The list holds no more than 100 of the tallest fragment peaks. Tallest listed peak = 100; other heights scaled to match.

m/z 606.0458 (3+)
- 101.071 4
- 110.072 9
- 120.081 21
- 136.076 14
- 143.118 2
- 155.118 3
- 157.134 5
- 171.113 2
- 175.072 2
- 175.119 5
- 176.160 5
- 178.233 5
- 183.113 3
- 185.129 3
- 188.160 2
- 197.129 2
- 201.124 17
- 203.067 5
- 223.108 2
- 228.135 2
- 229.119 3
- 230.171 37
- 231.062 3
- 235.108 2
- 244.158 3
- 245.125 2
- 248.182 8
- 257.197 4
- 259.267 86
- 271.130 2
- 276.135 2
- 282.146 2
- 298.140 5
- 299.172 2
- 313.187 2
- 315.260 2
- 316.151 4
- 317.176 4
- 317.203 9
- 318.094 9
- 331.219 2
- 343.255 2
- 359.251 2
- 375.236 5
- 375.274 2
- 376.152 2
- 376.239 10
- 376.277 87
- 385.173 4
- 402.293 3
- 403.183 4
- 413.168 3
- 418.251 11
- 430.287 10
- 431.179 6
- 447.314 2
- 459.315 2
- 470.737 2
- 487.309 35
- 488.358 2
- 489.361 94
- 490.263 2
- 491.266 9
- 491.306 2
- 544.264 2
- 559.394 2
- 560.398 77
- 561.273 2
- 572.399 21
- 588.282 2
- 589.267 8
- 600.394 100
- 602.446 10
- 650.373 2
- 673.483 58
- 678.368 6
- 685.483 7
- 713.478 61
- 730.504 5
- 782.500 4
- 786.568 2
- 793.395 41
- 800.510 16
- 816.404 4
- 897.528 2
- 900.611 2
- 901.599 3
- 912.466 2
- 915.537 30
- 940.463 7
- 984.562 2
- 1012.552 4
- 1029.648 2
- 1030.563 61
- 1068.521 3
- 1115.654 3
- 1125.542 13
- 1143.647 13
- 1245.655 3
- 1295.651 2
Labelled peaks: y1 = 376.277 | y2 = 489.361 | y3 = 560.398 | y4 = 673.483 | y5 = 786.568 | y6 = 901.599 | b1 = 317.203 | b2 = 430.287 | b3 = 487.309 | b4 = 600.394 | b5 = 713.478 | b6 = 800.510 | b7 = 915.537 | b8 = 1030.563 | b9 = 1143.647 | y1-NH3 = 359.251 | b6-H2O = 782.500 | b7-H2O = 897.528 | b8-H2O = 1012.552 | a2 = 402.293 | a3 = 459.315 | a4 = 572.399 | a5 = 685.483 | a9 = 1115.654 | int(IG-CO) = 143.118 | int(LA-CO) = 157.134 | int(IG) = 171.113 | int(SD-CO) = 175.072 | int(IS-H2O) = 183.113 | int(LA) = 185.129 | int(IS) = 201.124 | int(SD) = 203.067 | int(N[Deamidated]L) = 229.119 | int(DN[Deamidated]) = 231.062 | int(ISD-H2O) = 298.140 | int(ISD) = 316.151 | int(SDN[Deamidated]) = 318.094 | int(ISDN[Deamidated]) = 431.179 | intact tag = 230.171
Match: [TMT6plex]-SIGLISDN[Deamidated]LLALK[TMT6plex]
Match confidence: 99%
Modifications: a TMT 6/10/11-plex tag on the N-terminus, deamidation on N8 and a TMT 6/10/11-plex tag on K13
Explained intensity: 69%
Cleavages seen: 12 of 12
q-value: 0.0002
Residues the ladder does not order: none

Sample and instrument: Sample from Bacillus subtilis PY79. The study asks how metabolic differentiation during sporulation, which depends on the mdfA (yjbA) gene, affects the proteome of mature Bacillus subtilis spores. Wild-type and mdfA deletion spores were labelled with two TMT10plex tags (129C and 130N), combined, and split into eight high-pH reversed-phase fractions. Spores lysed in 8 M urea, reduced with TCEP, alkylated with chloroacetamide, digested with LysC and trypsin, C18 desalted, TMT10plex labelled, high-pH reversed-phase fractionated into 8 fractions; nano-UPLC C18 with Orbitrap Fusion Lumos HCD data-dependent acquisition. Proteins were subjected to digestion with trypsin.